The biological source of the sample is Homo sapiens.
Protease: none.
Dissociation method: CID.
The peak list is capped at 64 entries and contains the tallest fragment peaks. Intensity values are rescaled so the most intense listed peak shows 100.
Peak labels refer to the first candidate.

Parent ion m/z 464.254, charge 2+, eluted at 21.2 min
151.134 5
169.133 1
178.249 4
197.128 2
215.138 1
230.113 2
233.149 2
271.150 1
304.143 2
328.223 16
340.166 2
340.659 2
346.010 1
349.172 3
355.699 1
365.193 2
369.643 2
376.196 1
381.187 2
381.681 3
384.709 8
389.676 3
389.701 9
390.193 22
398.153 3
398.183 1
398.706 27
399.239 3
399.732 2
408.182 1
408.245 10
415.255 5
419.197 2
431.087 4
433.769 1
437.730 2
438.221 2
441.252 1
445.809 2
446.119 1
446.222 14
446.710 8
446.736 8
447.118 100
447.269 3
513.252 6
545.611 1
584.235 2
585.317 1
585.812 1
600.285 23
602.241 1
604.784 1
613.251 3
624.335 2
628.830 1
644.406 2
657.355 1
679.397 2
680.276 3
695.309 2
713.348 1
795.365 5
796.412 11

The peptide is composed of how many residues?
It has 8 residues.

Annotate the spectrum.
b2 at 271.150 | y3 at 328.223 | b6-18(2+) at 340.166 | b6-17(2+) at 340.659 | b6(2+) at 349.172 | b7-18(2+) at 389.701 | b7-17(2+) at 390.193 | b7(2+) at 398.706 | y4 at 415.255 | b4 at 513.252 | b5 at 600.285 | y6 at 657.355 | b7 at 796.412

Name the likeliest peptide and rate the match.
1) NRNQSPVL [secure, 99%]

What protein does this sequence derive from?
Ribosomal protein S6 kinase alpha-3 (RPS6KA3, P51812), residues 711 to 718.

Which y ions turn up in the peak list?
y3, y4 and y6.

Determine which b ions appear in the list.
b2, b4, b5, b6 and b7.